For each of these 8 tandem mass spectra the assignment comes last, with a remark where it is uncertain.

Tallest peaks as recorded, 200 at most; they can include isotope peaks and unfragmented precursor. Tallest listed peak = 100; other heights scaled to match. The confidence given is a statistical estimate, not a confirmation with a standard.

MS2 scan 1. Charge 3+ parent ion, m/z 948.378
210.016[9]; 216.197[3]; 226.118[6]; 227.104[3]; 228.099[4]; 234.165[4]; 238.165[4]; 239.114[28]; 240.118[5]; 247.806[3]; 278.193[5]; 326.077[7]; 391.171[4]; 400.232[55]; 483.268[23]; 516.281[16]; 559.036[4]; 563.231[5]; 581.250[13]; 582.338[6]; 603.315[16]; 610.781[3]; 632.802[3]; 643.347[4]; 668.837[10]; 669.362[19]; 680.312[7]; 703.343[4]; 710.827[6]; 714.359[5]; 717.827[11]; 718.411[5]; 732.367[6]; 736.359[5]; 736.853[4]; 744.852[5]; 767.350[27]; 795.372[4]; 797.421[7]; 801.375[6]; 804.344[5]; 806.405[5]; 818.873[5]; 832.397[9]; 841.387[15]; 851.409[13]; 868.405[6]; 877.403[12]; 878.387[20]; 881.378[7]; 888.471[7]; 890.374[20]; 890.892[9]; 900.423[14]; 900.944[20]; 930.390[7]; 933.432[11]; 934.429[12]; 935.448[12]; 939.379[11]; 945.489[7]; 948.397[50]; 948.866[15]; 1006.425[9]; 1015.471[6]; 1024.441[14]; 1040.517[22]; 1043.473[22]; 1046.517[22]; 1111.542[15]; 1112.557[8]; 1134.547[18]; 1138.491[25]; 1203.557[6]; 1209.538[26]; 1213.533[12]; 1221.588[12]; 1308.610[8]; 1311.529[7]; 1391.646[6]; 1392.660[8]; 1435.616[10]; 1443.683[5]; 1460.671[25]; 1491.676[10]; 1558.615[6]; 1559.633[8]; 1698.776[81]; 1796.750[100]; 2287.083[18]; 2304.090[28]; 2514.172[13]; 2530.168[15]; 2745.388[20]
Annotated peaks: {"400.232": "y3", "767.350": "y6", "1209.538": "y10", "1138.491": "y9", "483.268": "y4-H3PO4", "1040.517": "y9-H3PO4", "1043.473": "b10-H3PO4", "878.387": "y7-NH3", "669.362": "y6-H3PO4", "1111.542": "y10-H3PO4", "1024.441": "y8", "581.250": "y4", "877.403": "y7-H2O", "717.827": "y12++", "668.837": "y12-H3PO4++", "1006.425": "y8-H2O", "680.312": "y5", "326.077": "b3", "797.421": "y7-H3PO4", "930.390": "b9-H3PO4", "1311.529": "b12-H3PO4", "582.338": "y5-H3PO4", "563.231": "y4-H2O", "804.344": "b7", "228.099": "b3-H3PO4"}
Possible sequences:
  SGT[+79.9663]PPRQGS[+79.9663]ITS[+79.9663]PQANEQSVT[+79.9663]PQR (prob. 70%)
  S[+79.9663]GTPPRQGS[+79.9663]ITS[+79.9663]PQANEQSVT[+79.9663]PQR (prob. 15%)
  SGT[+79.9663]PPRQGS[+79.9663]IT[+79.9663]SPQANEQSVT[+79.9663]PQR (prob. 10%)
The site of the modification is ambiguous.

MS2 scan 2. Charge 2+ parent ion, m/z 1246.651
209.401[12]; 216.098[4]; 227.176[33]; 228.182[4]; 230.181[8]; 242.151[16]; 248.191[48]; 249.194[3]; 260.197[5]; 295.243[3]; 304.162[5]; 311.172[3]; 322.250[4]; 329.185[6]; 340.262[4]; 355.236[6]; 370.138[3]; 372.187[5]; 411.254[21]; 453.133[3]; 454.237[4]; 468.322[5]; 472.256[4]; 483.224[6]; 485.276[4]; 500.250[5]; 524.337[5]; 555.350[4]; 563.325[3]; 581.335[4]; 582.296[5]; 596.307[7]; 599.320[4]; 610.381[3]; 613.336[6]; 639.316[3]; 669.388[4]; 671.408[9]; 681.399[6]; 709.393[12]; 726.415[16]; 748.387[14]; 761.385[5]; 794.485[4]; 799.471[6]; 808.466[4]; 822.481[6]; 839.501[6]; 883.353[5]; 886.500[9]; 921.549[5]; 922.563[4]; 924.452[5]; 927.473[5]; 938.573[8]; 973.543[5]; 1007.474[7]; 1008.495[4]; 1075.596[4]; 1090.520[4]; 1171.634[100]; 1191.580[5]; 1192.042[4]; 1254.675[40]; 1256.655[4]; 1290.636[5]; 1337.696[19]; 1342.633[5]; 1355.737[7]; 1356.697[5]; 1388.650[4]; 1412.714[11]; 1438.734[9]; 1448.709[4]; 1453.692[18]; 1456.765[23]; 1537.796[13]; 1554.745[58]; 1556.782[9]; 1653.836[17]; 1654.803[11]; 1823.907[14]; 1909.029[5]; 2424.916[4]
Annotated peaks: {"1171.634": "y10", "1554.745": "y13", "248.191": "y2", "1254.675": "y11-H3PO4", "227.176": "b2", "1456.765": "y13-H3PO4", "411.254": "y3", "1453.692": "y12", "1653.836": "y14", "242.151": "int. IQ", "726.415": "b7", "1823.907": "y16", "709.393": "b7-NH3", "886.500": "y7", "671.408": "y5", "938.573": "b9", "230.181": "y2-H2O", "1355.737": "y12-H3PO4", "822.481": "b8-NH3", "839.501": "b8", "799.471": "y6", "355.236": "int. IIQ", "329.185": "int. IQS", "921.549": "b9-NH3", "524.337": "y4", "468.322": "b4", "973.543": "y8", "372.187": "int. SNGL", "340.262": "b3", "669.388": "b6", "555.350": "b5", "322.250": "b3-H2O", "216.098": "int. QS", "311.172": "int. IQS-H2O", "249.194": "y2 isotope"}
Possible sequences:
  LIIQSNGLVTTT[+79.9663]PTSSQFLYPK[+4.0251] (prob. 98%)
Formula: C110H175[2H]4N26O37P; Backbone bonds with an ion: 17 of 21

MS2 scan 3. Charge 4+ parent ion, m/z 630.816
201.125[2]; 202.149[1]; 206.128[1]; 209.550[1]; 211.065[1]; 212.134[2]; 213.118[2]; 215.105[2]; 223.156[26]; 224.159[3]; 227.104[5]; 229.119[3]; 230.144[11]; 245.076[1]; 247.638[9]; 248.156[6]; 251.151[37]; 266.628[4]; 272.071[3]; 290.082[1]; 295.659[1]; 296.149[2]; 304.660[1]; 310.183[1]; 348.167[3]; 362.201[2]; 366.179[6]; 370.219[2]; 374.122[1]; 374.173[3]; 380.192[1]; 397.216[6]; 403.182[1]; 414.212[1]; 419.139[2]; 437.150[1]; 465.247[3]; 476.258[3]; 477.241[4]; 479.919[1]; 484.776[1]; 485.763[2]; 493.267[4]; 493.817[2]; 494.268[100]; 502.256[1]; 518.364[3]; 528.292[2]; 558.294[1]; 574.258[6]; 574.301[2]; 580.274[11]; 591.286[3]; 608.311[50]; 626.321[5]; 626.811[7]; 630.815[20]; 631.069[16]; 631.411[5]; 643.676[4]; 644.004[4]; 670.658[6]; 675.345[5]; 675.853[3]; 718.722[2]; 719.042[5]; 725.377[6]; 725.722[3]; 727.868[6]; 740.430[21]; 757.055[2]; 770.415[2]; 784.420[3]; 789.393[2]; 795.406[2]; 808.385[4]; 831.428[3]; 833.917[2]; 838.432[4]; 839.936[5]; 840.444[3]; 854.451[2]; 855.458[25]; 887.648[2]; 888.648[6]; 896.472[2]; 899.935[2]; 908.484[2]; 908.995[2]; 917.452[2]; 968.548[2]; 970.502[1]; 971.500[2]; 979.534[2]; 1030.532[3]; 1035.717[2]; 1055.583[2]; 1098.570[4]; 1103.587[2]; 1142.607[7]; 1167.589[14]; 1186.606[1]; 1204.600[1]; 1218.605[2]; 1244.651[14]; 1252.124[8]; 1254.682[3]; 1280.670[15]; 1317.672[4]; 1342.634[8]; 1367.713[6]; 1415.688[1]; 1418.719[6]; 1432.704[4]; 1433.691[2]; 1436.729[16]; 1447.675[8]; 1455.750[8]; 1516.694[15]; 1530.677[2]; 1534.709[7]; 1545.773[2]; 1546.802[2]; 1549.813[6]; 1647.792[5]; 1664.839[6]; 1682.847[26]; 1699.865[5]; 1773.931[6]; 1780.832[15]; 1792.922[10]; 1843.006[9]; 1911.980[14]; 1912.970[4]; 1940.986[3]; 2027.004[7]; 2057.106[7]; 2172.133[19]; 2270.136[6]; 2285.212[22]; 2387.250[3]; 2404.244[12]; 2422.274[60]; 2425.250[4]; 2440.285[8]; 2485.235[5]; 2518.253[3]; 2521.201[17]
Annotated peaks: {"494.268": "y4", "608.311": "y5", "251.151": "b2", "1682.847": "b15-H3PO4", "223.156": "a2", "855.458": "y7", "2285.212": "y20-H3PO4", "740.430": "y6", "630.815": "parent++++", "2172.133": "y19-H3PO4", "631.069": "parent++++ isotope", "1780.832": "b15", "1280.670": "b11-H3PO4", "1167.589": "b10-H3PO4", "580.274": "b5", "1843.006": "y16-H3PO4", "247.638": "y4++", "1447.675": "b12-H2O", "2057.106": "y18-H3PO4", "2027.004": "b17", "1142.607": "y10", "1534.709": "b13-H2O", "366.179": "b3", "727.868": "b13-H3PO4++", "248.156": "int. DK[+4.0251]", "1367.713": "b12-H3PO4", "2270.136": "y19", "397.216": "y3", "675.345": "b6-H2O", "1647.792": "b14-H2O", "626.321": "parent-H2O++++", "719.042": "y18+++", "477.241": "y4-NH3", "1098.570": "b9", "838.432": "y7-NH3", "808.385": "b7", "348.167": "b3-H2O", "591.286": "y5-NH3", "1940.986": "y16", "224.159": "a2 isotope", "465.247": "b4", "784.420": "b14-H3PO4++", "229.119": "int. LD", "476.258": "y4-H2O", "528.292": "y9++", "979.534": "y17-H3PO4++", "201.125": "int. LS", "1055.583": "y9", "215.105": "int. DV", "362.201": "y6-NH3++", "485.763": "b8++", "968.548": "y8", "296.149": "y5-NH3++", "971.500": "b8 isotope", "484.776": "y8++", "310.183": "y2", "970.502": "b8", "304.660": "y5++", "380.192": "y3-NH3", "295.659": "y5-H2O++", "403.182": "int. SSID"}
Possible sequences:
  HLDVDLDR[+6.0201]QS[+79.9663]LSSIDK[+4.0251]NPSER[+6.0201] (prob. 95%)
Formula: C88[13C]12H163[2H]4N32O41P; Backbone bonds with an ion: 16 of 20

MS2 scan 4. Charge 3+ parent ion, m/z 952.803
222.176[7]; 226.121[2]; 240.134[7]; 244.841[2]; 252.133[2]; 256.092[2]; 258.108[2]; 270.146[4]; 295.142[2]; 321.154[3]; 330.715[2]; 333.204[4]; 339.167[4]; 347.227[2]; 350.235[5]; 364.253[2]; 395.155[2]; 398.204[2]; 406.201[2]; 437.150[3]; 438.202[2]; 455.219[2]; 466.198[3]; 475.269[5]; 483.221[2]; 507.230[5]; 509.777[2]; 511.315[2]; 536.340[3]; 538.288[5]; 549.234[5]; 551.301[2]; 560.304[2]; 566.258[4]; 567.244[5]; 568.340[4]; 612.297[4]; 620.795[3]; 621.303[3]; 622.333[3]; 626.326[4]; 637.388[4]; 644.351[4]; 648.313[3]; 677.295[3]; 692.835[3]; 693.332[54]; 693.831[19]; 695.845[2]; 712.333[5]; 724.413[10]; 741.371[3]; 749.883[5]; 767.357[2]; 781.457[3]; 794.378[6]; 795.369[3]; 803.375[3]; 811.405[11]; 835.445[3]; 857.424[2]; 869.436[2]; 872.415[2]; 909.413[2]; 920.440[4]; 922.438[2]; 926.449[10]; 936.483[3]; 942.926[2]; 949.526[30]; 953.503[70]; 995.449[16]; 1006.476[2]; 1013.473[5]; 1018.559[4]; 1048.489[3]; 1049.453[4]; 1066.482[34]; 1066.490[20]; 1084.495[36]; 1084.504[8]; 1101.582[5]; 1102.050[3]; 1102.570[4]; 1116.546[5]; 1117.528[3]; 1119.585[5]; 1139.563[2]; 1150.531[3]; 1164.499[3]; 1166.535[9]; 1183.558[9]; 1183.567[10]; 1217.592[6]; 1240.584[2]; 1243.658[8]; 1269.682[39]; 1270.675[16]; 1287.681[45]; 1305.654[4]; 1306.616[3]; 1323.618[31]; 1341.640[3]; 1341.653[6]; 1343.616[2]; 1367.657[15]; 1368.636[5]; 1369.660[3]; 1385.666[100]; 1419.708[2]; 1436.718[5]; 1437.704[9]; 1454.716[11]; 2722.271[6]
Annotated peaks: none
Possible sequences: no peptide assigned

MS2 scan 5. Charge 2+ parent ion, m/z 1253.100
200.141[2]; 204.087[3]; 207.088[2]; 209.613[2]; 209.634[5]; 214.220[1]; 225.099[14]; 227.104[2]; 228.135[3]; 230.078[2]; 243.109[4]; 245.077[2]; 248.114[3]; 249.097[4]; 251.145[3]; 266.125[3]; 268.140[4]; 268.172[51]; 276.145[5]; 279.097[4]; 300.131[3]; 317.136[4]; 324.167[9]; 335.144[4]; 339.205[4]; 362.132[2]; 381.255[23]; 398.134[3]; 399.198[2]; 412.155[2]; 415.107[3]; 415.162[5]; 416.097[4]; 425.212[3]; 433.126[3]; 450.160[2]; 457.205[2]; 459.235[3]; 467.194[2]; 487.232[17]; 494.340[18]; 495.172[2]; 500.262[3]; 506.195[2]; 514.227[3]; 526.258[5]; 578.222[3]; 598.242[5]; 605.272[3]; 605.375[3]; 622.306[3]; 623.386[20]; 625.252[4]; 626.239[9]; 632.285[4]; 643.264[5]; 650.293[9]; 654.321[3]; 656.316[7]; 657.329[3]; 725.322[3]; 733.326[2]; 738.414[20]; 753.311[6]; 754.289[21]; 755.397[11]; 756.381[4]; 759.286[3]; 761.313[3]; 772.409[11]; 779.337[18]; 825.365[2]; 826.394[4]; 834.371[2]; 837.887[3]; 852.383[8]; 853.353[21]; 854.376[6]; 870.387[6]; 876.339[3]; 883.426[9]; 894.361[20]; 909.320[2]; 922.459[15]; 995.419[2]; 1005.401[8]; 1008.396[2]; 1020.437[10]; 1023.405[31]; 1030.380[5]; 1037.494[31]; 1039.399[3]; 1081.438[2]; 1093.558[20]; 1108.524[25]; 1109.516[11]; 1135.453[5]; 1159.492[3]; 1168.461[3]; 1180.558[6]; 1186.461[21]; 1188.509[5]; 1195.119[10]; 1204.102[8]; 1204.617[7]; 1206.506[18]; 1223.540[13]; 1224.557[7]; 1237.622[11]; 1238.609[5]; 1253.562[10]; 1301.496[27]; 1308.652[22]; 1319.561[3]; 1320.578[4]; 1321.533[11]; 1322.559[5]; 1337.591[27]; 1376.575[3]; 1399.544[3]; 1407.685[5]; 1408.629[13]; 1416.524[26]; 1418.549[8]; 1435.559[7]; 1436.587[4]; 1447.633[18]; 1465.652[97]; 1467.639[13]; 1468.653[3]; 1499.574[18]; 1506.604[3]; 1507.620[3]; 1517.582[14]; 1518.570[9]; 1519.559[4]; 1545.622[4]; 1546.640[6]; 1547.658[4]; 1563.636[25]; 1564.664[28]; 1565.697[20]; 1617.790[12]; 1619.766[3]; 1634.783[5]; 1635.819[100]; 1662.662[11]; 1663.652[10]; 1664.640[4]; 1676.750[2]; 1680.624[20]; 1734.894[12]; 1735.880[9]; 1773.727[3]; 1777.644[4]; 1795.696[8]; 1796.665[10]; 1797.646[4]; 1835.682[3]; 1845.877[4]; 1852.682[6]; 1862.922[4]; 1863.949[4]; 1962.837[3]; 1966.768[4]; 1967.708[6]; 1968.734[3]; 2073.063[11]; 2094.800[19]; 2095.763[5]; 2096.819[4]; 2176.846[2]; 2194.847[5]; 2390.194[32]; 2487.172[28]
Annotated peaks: {"1635.819": "y16", "1308.652": "y13", "853.353": "b7-NH3", "754.289": "b6-NH3", "1093.558": "y10", "1734.894": "y17", "1617.790": "y16-H2O", "2073.063": "y20", "1237.622": "y12", "772.409": "b7-H3PO4", "883.426": "y8", "626.239": "b5-NH3", "852.383": "b7-H2O", "1204.102": "parent-H3PO4++", "1180.558": "y22-NH3++", "870.387": "b7", "753.311": "b6-H2O", "643.264": "b5", "526.258": "y4", "416.097": "b3-NH3", "249.097": "b2-NH3", "625.252": "b5-H2O", "335.144": "b3-H3PO4", "339.205": "int. PIQ", "826.394": "y7", "1862.922": "y18", "415.107": "b3-H2O", "266.125": "b2", "433.126": "b3", "248.114": "b2-H2O", "228.135": "int. VAG", "654.321": "y5", "425.212": "y3", "1081.438": "b9-NH3"}
Possible sequences:
  QHS[+79.9663]PIQVPMVAGSPLGATQTC[+57.0215]NK[+4.0251] (prob. 90%)
Formula: C102H166[2H]4N31O36PS2; Backbone bonds with an ion: 13 of 22

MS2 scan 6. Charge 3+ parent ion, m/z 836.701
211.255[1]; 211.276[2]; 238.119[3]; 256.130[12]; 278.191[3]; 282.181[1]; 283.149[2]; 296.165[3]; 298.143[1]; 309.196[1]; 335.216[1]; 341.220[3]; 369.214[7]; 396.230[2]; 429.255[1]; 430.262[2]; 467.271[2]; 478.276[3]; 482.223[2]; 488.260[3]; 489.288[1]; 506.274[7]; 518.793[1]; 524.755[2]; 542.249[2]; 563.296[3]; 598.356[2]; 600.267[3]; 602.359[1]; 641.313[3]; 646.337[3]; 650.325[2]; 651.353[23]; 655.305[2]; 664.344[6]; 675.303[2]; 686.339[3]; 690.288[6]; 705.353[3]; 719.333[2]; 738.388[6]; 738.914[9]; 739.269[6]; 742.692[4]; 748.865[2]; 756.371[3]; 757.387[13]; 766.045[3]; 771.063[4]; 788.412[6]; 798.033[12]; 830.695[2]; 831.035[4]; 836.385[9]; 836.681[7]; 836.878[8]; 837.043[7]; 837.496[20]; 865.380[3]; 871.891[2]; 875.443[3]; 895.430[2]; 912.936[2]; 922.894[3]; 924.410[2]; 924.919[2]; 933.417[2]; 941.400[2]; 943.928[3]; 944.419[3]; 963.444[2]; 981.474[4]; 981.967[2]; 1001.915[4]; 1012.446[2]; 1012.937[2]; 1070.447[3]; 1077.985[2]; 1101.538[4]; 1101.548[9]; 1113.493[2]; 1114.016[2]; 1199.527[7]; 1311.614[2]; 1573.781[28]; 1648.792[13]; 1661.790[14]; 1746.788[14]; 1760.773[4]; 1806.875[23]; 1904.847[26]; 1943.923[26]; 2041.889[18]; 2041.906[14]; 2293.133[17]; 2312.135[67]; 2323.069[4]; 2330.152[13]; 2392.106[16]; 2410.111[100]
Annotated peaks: {"1904.847": "y19-H3PO4", "651.353": "y6", "2041.906": "y20-H3PO4", "1746.788": "y17-H3PO4", "256.130": "b3", "506.274": "b5", "369.214": "b4", "738.388": "y7", "664.344": "b7", "2323.069": "y23-H3PO4", "831.035": "parent-H2O+++ isotope", "1001.915": "y19++", "922.894": "y17++", "488.260": "b5-H2O", "875.443": "y9-NH3", "341.220": "a4", "563.296": "b6", "478.276": "a5", "238.119": "b3-H2O", "646.337": "b7-H2O", "1070.447": "y20++", "924.410": "b9-H2O", "830.695": "parent-H2O+++", "396.230": "y3", "467.271": "y4", "309.196": "y2", "282.181": "int. PAL", "518.793": "y10-H2O++"}
Possible sequences:
  SPALHGTPT[+79.9663]AGC[+57.0215]GS[+79.9663]R[+6.0201]GPSPSASQR[+6.0201] (prob. 50%)
  SPALHGTPTAGC[+57.0215]GS[+79.9663]R[+6.0201]GPS[+79.9663]PSASQR[+6.0201] (prob. 25%)
  SPALHGTPT[+79.9663]AGC[+57.0215]GSR[+6.0201]GPS[+79.9663]PSASQR[+6.0201] (prob. 20%)
The site of the modification is ambiguous.

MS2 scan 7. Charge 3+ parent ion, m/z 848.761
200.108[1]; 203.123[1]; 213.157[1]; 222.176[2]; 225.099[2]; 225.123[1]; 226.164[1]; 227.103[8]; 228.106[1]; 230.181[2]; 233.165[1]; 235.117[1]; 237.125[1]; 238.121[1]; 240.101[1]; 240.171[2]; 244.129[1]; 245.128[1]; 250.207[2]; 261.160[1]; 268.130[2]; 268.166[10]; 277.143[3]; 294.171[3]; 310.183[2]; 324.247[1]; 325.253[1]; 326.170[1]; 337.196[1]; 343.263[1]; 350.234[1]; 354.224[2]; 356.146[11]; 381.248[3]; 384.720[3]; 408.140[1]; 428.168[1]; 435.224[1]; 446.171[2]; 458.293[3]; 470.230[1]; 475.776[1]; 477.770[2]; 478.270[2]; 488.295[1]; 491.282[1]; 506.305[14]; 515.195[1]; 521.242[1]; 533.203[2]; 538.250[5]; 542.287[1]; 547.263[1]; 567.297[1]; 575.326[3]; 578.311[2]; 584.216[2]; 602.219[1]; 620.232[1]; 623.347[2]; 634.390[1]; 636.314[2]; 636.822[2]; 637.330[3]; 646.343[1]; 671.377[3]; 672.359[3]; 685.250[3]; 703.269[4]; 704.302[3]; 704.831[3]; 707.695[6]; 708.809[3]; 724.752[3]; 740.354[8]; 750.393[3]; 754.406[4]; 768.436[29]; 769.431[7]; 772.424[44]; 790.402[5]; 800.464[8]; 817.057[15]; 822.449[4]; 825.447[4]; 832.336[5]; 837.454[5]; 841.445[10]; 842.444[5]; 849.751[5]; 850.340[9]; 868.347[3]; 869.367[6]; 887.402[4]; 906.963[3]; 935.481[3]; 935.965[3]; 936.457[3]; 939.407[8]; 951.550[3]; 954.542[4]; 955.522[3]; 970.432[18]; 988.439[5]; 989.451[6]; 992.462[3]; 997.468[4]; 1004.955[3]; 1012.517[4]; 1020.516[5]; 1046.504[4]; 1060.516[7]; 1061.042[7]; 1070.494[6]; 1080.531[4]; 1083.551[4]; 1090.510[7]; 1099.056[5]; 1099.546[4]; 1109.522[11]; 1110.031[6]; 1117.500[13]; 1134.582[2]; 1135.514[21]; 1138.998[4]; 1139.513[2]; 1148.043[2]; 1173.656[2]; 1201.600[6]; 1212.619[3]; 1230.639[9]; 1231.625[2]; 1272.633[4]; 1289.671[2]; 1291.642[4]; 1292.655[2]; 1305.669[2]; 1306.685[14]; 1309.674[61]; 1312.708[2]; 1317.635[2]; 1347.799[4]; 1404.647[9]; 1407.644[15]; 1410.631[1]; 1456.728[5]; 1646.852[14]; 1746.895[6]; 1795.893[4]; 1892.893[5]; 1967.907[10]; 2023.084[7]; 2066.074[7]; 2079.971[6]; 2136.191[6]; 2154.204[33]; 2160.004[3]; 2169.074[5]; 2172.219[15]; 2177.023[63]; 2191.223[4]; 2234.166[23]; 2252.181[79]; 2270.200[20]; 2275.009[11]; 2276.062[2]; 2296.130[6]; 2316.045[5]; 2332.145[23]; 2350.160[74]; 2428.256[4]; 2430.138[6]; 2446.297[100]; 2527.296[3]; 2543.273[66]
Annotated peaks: {"1646.852": "y15", "1967.907": "b18", "800.464": "b8-H3PO4", "2066.074": "b20-H3PO4", "1201.600": "y11", "2296.130": "b22-H3PO4", "1099.056": "b21-H3PO4++", "1892.893": "b17-H2O", "1272.633": "b11", "1012.517": "b10-H3PO4", "935.481": "b18-H3PO4++", "992.462": "y18++", "294.171": "b2", "906.963": "b17-H3PO4++", "381.248": "y3", "277.143": "b2-NH3", "623.347": "b12-H3PO4++", "636.822": "b11++", "250.207": "y2", "1148.043": "b21++", "634.390": "y6"}
Possible sequences:
  MR[+6.0201]PAVLGS[+79.9663]PDR[+6.0201]APPEDEGPVMVK[+4.0251] (prob. 65%)

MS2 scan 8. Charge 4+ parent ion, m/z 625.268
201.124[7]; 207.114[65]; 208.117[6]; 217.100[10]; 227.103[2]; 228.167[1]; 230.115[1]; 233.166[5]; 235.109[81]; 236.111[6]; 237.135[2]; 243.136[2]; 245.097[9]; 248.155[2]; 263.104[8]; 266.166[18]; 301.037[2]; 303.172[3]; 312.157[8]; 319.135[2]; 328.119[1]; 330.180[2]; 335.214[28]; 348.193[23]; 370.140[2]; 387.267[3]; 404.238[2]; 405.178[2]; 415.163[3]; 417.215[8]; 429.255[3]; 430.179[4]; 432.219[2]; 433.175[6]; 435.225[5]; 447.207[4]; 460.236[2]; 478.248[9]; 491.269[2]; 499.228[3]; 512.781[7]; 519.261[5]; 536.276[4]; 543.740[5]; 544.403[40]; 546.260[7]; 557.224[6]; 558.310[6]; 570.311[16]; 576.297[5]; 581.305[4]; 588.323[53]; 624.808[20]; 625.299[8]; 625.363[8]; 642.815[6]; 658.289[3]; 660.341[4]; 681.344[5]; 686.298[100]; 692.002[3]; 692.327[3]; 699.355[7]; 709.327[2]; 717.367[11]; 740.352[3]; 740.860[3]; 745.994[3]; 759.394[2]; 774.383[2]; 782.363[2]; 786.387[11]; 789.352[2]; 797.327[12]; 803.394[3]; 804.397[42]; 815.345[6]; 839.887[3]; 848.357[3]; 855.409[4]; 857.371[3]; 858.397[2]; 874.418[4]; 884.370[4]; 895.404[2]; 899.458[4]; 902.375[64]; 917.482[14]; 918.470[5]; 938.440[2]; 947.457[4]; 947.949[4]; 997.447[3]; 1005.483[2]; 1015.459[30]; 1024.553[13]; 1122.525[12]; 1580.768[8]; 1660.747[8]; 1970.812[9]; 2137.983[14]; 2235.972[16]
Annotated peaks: {"235.109": "a2", "266.166": "y2", "2235.972": "y19", "2137.983": "y19-H3PO4", "1024.553": "y9-H3PO4", "1122.525": "y9", "245.097": "b2-H2O", "478.248": "y4", "263.104": "b2", "1580.768": "y14-H3PO4", "1660.747": "y14-H2O", "512.781": "y9-H3PO4++", "236.111": "a2 isotope", "581.305": "y10-H3PO4++", "430.179": "int. PM[+15.9949]GQ", "660.341": "y12-H3PO4++", "947.457": "y17-H3PO4++", "740.860": "y13-H3PO4++ isotope", "745.994": "y19+++", "740.352": "y13-H3PO4++", "709.327": "y12++", "460.236": "y4-H2O", "789.352": "y13++", "248.155": "y2-H2O"}
Possible sequences:
  FDPM[+15.9949]GQQTC[+57.0215]SAHPAR[+6.0201]FS[+79.9663]PDDK[+4.0251] (prob. 90%)
Formula: C95[13C]6H147[2H]4N30O38PS2; Backbone bonds with an ion: 6 of 20

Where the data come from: In terms of species, the sample is from Homo sapiens. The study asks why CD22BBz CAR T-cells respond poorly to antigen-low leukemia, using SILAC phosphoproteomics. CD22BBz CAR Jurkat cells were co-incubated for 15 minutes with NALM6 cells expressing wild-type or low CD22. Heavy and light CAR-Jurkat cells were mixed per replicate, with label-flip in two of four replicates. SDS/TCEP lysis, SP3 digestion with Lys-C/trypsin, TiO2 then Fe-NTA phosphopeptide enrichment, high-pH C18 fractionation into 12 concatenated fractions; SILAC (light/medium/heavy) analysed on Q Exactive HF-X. Digestion enzyme: trypsin. MS instrument: Q Exactive HF-X. Fragment peaks have been charge-reduced to 1+ wherever their charge could be determined.